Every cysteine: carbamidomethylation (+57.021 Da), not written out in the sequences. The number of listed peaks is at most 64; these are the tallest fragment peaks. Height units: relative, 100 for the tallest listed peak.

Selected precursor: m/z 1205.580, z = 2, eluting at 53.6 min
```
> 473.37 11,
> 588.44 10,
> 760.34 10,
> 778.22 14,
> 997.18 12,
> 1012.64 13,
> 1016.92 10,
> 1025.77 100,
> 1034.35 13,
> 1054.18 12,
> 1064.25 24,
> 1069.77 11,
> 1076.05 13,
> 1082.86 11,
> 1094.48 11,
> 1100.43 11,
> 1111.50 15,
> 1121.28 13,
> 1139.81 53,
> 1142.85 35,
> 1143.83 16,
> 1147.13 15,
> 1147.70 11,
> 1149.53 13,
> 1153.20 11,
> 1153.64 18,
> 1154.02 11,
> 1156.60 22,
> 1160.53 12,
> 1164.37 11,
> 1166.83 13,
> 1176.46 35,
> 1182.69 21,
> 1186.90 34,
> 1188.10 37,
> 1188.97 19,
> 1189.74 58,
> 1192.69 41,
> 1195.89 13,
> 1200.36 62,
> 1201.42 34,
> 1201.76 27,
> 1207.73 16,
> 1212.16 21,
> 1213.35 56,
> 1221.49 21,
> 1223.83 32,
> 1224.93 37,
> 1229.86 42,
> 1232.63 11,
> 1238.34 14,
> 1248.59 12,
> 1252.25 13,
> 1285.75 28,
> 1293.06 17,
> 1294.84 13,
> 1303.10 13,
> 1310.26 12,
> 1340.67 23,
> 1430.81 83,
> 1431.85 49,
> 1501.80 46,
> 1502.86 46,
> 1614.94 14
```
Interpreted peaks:
  473.37 y4
  588.44 y5
  778.22 b7-18
  1147.70 y10
  1192.69 b11
  1201.76 y11-17
  1430.81 y13
  1431.85 y13 isotope
  1501.80 y14
  1502.86 y14 isotope
  1614.94 y15
Peptide call: SFGEMDEIAPDAGIFELDVNIK
Reliability: 90%
Molecular formula: C107H164N24O37S; Intensity explained: 23%; Bonds covered: 7 of 21; Source protein: Uncharacterized protein (Nmar_1547, A9A4Y9); Observed mass: 2409.145 Da; Order taken from the database: S1-E7, P10-D11, G13-L17, V19-K22

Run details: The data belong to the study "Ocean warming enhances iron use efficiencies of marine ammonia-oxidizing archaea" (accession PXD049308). Source organism: Nitrosopumilus maritimus SCM1. Sample details: strain: SCM1; material: whole cells; medium: trace metal clean medium with 1 mM ammonia. Peptides were produced with trypsin as the protease. Measurements were performed with Orbitrap Fusion as the instrument. Low-resolution MS/MS; allow 0.5 m/z on fragment masses.